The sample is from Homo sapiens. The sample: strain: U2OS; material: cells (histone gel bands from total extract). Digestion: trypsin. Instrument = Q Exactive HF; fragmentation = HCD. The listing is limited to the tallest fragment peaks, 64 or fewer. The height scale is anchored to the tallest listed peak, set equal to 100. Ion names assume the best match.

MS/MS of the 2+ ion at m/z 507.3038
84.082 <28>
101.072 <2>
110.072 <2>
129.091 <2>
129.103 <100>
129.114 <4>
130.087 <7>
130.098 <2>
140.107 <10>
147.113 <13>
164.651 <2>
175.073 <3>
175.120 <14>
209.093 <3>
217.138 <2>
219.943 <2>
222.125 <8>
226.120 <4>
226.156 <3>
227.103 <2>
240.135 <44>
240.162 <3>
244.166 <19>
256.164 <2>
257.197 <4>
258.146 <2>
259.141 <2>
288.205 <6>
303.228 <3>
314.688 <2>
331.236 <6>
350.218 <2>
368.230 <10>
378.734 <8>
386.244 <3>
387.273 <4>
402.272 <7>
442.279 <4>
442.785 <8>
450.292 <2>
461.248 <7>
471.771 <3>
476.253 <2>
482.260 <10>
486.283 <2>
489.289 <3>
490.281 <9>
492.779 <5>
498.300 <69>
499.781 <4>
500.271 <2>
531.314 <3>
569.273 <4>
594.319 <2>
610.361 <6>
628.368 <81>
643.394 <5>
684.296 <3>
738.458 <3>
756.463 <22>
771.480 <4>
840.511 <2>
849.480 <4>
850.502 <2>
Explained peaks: 129.10 [y1-H2O], 628.37 [y5], 498.30 [precursor-H2O 2+], 240.14 [b2-H2O], 84.08 [Imm-K-NH3], 756.46 [y6], 147.11 [y1], 482.26 [internal PEAK[Propionyl]], 368.23 [b3-H2O], 442.79 [y7 2+], 378.73 [y6 2+], 402.27 [y3], 130.09 [y1-NH3], 331.24 [y2], 610.36 [y5-H2O], 849.48 [b7-H2O], 257.20 [internal KK], 386.24 [b3], 226.16 [internal KP], 531.31 [y4], 209.09 [internal PE-H2O], 738.46 [y6-H2O], 594.32 [b5-H2O], 256.16 [internal AK[Propionyl]], 258.15 [b2], 227.10 [internal PE], 314.69 [y5 2+]
Match: EKKPEAK[Propionyl]K 90%
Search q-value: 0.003; Protein: Large ribosomal subunit protein eL6 (RPL6, Q02878); Residues: 13-20; Observed mass: 1012.593 Da